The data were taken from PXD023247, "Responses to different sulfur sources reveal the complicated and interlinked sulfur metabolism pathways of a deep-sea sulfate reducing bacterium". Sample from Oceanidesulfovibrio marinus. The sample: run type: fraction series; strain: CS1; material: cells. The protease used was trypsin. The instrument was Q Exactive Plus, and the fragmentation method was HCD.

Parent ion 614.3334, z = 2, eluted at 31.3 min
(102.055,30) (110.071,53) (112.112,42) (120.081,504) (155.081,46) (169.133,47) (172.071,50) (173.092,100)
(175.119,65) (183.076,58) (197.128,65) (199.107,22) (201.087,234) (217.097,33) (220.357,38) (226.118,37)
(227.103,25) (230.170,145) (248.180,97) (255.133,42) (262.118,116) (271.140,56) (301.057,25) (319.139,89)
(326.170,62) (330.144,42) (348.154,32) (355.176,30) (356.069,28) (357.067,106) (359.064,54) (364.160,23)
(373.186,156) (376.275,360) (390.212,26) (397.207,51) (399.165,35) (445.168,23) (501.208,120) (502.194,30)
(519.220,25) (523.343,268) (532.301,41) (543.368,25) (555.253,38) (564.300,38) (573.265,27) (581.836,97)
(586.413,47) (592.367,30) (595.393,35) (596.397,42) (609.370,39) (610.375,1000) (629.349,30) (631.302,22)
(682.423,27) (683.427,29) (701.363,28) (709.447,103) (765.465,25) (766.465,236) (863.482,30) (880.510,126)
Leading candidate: EAFNGVSFK[+229.1629] (confidence 0.99)
Calculated mass: 1226.6498 Da
Backbone bonds with an ion: 7 of 8
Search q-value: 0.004
Neutral mass: 1226.652 Da
Annotation: 376.275 y1 | 523.343 y2 | 610.375 y3 | 709.447 y4 | 766.465 y5 | 880.510 y6 | 201.087 b2 | 348.154 b3 | 519.220 b5 | 592.367 y3-18 | 863.482 y6-17 | 183.076 b2-18 | 330.144 b3-18 | 445.168 b4-17 | 501.208 b5-18 | 502.194 b5-17 | 102.055 a1 | 173.092 a2 | 172.071 internal NG | 262.118 internal FN | 271.140 internal NGV | 319.139 internal FNG | 120.081 imm F | 230.170 intact tag